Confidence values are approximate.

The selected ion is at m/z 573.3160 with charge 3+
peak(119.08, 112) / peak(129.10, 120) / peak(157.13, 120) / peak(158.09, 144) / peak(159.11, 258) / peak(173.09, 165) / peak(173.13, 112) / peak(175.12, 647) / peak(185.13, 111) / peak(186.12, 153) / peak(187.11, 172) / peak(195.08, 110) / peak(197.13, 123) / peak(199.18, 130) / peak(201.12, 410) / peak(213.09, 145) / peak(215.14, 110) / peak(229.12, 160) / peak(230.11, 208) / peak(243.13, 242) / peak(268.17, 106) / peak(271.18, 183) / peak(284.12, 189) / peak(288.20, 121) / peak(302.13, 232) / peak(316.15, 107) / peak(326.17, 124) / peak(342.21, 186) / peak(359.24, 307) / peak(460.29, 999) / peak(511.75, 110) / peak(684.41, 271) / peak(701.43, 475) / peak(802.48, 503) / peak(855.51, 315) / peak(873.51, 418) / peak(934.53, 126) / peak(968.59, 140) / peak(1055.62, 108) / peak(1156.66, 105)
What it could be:
  VSDLETSLATQLTALR | near certain
Mods: none
Formula: C73H128N20O27
Monoisotopic mass: 1716.9258 Da
Cleavages seen: 9 of 15
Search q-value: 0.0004
Precursor neutral mass: 1716.926 Da
Residues the ladder does not order: V1-S2, L4-L8, Q11-L12
Assignments: 157.13 is int LA-CO | 158.09 is y1-NH3 | 159.11 is a2 | 173.09 is int AT | 173.13 is int SL-CO | 175.12 is y1 | 185.13 is int LA | 187.11 is b2 | 197.13 is int LT-H2O | 201.12 is int SL | 215.14 is int LT | 229.12 is int DL | 230.11 is int TQ | 243.13 is int LE | 271.18 is y2-NH3 | 284.12 is b3-H2O | 288.20 is y2 | 302.13 is b3 | 316.15 is int SDL | 342.21 is y3-NH3 | 359.24 is y3 | 460.29 is y4 | 684.41 is y6-NH3 | 701.43 is y6 | 802.48 is y7 | 855.51 is y8-H2O | 873.51 is y8 | 968.59 is y9-H2O | 1055.62 is y10-H2O | 1156.66 is y11-H2O

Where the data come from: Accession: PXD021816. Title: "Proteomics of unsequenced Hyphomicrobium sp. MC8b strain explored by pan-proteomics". In terms of species, the sample is from Hyphomicrobium sp. MC8b. Recorded for this sample: strain: MC8b; material: cells; medium: mineral minimal medium; time: exponential phase; genome: PRJEB40967. Digested with trypsin. The instrument in this experiment was Q Exactive HF.